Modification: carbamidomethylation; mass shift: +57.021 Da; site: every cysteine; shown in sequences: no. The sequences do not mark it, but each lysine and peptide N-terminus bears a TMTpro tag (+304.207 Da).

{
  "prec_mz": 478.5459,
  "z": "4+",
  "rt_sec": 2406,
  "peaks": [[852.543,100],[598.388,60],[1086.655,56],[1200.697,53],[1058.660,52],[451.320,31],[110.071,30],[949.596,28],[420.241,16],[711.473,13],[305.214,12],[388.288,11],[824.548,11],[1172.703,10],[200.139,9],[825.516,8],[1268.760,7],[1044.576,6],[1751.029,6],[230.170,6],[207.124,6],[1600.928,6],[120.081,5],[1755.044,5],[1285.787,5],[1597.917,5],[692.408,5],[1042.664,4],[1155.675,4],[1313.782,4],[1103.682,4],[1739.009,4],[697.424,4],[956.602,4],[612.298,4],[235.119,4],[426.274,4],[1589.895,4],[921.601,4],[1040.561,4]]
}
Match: DKPHNIFK (confidence 0.99)
Elemental formula: C70[13C]21H146N16[15N]6O21
Explained peaks: Imm-H 110.071 | Imm-F 120.081 | internal-PH-28 207.124 | internal-PH 235.119 | cleaved tag 305.214 | b1 420.241 | y1 451.320 | y2 598.388 | y3 711.473 | a2 824.548 | y4 825.516 | b2 852.543 | a3 921.601 | b3 949.596 | a4 1058.660 | b4 1086.655 | a5 1172.703 | b5 1200.697 | a6 1285.787 | b6 1313.782

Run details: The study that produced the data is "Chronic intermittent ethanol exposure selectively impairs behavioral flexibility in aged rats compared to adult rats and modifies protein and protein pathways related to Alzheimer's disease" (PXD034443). The analysed material came from Rattus norvegicus. The protein sample was treated with trypsin for digestion. Instrument: Q Exactive HF.